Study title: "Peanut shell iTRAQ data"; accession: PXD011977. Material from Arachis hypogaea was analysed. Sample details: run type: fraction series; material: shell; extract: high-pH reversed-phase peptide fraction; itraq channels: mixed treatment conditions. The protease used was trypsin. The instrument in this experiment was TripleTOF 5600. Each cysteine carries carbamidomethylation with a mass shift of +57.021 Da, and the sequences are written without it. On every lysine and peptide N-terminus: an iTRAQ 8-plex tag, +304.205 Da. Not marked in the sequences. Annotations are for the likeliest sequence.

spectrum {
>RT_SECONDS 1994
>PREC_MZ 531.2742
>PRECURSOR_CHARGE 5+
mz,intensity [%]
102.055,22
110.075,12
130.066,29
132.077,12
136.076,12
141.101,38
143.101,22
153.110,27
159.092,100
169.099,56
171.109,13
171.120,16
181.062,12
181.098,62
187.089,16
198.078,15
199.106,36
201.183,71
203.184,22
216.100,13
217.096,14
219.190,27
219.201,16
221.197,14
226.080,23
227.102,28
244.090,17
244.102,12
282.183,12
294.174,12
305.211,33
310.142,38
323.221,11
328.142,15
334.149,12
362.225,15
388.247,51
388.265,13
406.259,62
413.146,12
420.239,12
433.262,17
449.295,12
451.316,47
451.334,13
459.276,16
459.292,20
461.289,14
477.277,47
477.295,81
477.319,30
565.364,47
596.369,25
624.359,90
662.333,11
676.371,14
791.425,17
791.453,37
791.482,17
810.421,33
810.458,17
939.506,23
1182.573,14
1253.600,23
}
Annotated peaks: 451.316 = y1 +K | 565.364 = y2 +N | 791.453 = y4 +PE | 406.259 = b1 +T | 477.295 = b2 +A | 624.359 = b3 +F | 810.458 = b4 +W | 939.506 = b5 +E | 1182.573 = b7 +NE | 1253.600 = b8 +A | 791.425 = y12-H2O²⁺ | 459.292 = b2-H2O | 449.295 = a2 | 596.369 = a3 | 282.183 = internal PAL | 102.055 = immonium E | 159.092 = immonium W | 305.211 = cleaved tag
Sequences that fit:
#1 TAFWENEAPALPTEPENK	0.90
#2 TAFWENEAPALPTQPENK at M+1	0.05
Another sequence also explains some of the peaks.
PTMs: only the fixed ones | Molecular formula: C106[13C]14H182N28[15N]2O37 | Monoisotopic mass: 2651.3693 Da | Intensity explained: 40% | Backbone bonds with an ion: 10 of 17 | Source protein: HMA domain-containing protein (Ahy_B02g059710, A0A445AH09) | Position in protein: 65-82 | Species: Arachis hypogaea | Residues the ladder does not order: N6-E7, P9-E14, P15-E16